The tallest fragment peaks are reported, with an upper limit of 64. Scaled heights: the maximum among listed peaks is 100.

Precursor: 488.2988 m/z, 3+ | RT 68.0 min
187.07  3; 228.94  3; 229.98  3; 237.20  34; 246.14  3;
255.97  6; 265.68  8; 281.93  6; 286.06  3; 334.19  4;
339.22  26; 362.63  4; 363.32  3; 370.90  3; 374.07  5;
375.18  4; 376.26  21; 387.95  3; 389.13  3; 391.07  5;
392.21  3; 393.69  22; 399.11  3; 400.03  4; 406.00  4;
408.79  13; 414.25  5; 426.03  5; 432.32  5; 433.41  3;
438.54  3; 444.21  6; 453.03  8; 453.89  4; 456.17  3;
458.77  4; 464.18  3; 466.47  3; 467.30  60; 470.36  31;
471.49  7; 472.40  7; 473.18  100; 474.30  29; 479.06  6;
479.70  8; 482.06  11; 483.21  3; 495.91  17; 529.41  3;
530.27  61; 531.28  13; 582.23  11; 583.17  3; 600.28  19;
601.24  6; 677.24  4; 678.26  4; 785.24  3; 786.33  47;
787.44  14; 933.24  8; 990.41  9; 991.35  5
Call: [+229.1629]-IASVWFGPK[+229.1629]
Match confidence: 0.99
Competing matches: nothing close
Elemental formula: C66[13C]8H113N13[15N]2O15
Calculated monoisotopic mass: 1461.8750 Da
Precursor error: -0.3 ppm
Matched intensity: 70%
Cleavages seen: 6 of 8
From protein: Choline/ethanolamine transporter FLVCR1 (FLVCR1, Q9Y5Y0)
Order not fixed by the main ion series: I1-A2, S3-V4
Peak identities:
237.20	y2++
339.22	y4++
376.26	y1
393.69	b5++
414.25	b2
432.32	y5++
456.17	y2-NH3
467.30	b6++
473.18	y2
474.30	y2 iso1
495.91	b7++
530.27	y3
531.28	y3 iso1
582.23	b4-H2O
583.17	b4-H2O iso1
600.28	b4
601.24	b4 iso1
677.24	y4
786.33	b5
787.44	b5 iso1
990.41	b7
991.35	b7 iso1

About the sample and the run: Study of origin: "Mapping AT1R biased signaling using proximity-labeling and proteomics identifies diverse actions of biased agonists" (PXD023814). Sample: Homo sapiens. Recorded for this sample: material: cells (streptavidin-enriched proximity-labeled proteins); genotype: doxycycline-inducible AT1R-APEX overexpression; extract: biotin-streptavidin enrichment; method: TMT multiplexed labeling, Orbitrap. The peptides come from proteins digested with trypsin. These are CID spectra. MS2 resolution: low (0.5 m/z tolerance).